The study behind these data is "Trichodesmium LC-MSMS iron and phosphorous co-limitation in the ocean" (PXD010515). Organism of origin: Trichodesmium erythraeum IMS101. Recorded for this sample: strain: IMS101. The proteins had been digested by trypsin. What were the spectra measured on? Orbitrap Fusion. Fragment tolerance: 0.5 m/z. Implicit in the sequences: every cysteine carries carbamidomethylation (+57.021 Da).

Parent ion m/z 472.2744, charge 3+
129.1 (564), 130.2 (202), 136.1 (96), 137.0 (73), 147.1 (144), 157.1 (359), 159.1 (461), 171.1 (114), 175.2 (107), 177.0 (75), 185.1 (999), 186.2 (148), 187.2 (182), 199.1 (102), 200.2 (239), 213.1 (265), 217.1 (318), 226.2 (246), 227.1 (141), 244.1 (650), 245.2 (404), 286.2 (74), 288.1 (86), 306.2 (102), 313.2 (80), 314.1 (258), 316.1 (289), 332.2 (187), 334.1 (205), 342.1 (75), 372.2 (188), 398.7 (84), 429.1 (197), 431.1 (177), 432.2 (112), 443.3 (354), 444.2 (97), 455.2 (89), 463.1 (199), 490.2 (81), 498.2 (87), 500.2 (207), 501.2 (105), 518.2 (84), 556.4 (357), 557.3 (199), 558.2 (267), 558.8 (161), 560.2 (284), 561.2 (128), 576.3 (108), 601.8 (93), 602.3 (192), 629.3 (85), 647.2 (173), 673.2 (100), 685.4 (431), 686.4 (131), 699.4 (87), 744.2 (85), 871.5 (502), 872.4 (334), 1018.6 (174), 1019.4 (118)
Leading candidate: IVSPFWEIAKPK
Estimated confidence: very strong, 99%
Modified residues: none; Elemental formula: C70H107N15O16; Precursor error: -0.5 ppm; Cleavages seen: 10 of 11; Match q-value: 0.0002; Organism: Trichodesmium erythraeum; Measured neutral mass: 1413.801 Da; Order taken from the database: I1-V2
Peak identities: 129.1 y1-H2O, 147.1 y1, 159.1 Imm-W, 185.1 a2, 213.1 b2, 226.2 y2-H2O, 244.1 y2, 372.2 y3, 443.3 y4, 444.2 y4 13C, 556.4 y5, 558.2 y9^2, 602.3 y10^2, 685.4 y6, 686.4 y6 13C, 871.5 y7, 872.4 y7 13C, 1018.6 y8, 1019.4 y8 13C